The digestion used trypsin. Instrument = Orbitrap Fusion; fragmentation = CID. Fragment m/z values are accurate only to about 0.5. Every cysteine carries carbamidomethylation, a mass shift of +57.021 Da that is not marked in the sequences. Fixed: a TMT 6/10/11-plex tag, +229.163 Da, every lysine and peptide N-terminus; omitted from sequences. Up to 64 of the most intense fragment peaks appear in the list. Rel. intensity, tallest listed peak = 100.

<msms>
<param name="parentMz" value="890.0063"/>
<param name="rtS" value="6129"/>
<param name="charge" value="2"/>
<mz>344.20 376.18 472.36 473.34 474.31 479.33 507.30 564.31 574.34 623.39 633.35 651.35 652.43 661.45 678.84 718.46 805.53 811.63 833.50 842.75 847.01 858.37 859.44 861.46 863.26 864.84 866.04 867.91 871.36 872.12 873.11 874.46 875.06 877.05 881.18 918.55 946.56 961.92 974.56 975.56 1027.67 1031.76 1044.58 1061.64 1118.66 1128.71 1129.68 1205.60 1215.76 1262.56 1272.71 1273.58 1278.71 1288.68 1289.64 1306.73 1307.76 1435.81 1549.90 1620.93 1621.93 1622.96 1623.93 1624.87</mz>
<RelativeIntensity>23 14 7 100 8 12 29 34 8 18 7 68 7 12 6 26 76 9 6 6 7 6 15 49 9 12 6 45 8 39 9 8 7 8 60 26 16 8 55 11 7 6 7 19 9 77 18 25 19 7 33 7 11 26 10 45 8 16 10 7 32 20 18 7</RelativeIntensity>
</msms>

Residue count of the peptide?
Number of residues: 13.

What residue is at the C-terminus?
Lysine, written K.

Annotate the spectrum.
y2 = 473.34; y9 = 1128.71; y6 = 805.53; b4 = 651.35; precursor-H2O++ = 881.18; b7 = 974.56; b6 = 861.46; b11 = 1306.73; b3 = 564.31; y11 = 1272.71; b2 = 507.30; y5 = 718.46; y7 = 918.55; b11-H2O = 1288.68; b10 = 1205.60; b1 = 344.20; y10 = 1215.76; b8 = 1061.64; y9 isotope = 1129.68; a4 = 623.39; y12 = 1435.81; a7 = 946.56; y1 = 376.18; a2 = 479.33; y4 = 661.45; a11 = 1278.71; b7 isotope = 975.56; b9 = 1118.66; b11 isotope = 1307.76; y3 = 574.34; y2 isotope = 474.31; b4 isotope = 652.43; b4-H2O = 633.35; y11 isotope = 1273.58; b8-NH3 = 1044.58; a6 = 833.50; y8 = 1031.76

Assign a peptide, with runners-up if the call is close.
1. NYGSPLISGSTPK, probability 99%

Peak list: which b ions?
b1, b2, b3, b4, b6, b7, b8, b9, b10 and b11.

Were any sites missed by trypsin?
No, none.

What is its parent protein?
Mediator of RNA polymerase II transcription subunit 1 (MED1, Q15648), residues 1430 to 1442.

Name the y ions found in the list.
y1, y2, y3, y4, y5, y6, y7, y8, y9, y10, y11 and y12.